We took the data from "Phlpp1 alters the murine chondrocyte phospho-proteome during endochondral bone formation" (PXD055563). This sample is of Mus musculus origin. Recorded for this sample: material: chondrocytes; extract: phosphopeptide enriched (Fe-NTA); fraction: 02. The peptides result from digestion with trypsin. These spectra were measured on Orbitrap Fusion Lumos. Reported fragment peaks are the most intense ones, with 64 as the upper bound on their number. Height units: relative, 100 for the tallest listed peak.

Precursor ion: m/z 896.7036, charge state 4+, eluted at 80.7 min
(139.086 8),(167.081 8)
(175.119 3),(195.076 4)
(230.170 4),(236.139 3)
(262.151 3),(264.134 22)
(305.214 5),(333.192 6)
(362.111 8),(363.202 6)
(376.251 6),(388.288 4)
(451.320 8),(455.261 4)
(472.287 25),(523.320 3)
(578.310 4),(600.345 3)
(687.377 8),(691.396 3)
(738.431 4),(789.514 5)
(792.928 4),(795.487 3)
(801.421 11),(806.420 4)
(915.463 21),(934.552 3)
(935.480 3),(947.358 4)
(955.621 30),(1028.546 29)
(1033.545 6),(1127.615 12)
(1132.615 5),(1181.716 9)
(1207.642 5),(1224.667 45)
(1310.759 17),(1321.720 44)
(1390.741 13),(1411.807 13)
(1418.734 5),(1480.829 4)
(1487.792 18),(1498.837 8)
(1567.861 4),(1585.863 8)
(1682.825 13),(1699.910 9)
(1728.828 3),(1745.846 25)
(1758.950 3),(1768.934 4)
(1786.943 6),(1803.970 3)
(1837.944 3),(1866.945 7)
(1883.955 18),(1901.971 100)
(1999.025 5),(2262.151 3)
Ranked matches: {"[TMTpro]-AFK[TMTpro]PEETSSNSDPPS[Phospho]PPVLNNSQPLSR": "secure, 99%"}
Modifications: a TMTpro tag on the N-terminus, a TMTpro tag on K3 and phosphorylation on S15
Chemical formula: C140[13C]14H246N37[15N]4O54P
Error: +0.0 ppm
Cleavages seen: 23 of 26
Source protein: Zinc finger, C3H1-type containing (Zfc3h1, B2RT41)
Protein positions: 644-670
Organism: Mus musculus
What each peak is: 175.119 y1, 262.151 y2, 305.214 cleaved tag, 362.111 int PPS[Phospho], 376.251 b1, 455.261 y4-NH3, 472.287 y4, 523.320 b2, 600.345 y5, 687.377 y6, 792.928 y15-H3PO4 2+, 801.421 y7, 915.463 y8, 955.621 b3, 1028.546 y9, 1127.615 y10, 1181.716 b5, 1207.642 y11-NH3, 1224.667 y11, 1310.759 b6, 1321.720 y12, 1390.741 y13-H3PO4, 1411.807 b7, 1480.829 b8-H2O, 1487.792 y14-H3PO4, 1498.837 b8, 1567.861 b9-H2O, 1585.863 b9, 1682.825 y15, 1699.910 b10, 1758.950 a11, 1768.934 b11-H2O, 1786.943 b11, 1883.955 b12-H2O, 1901.971 b12, 1999.025 b13, 2262.151 b16-H3PO4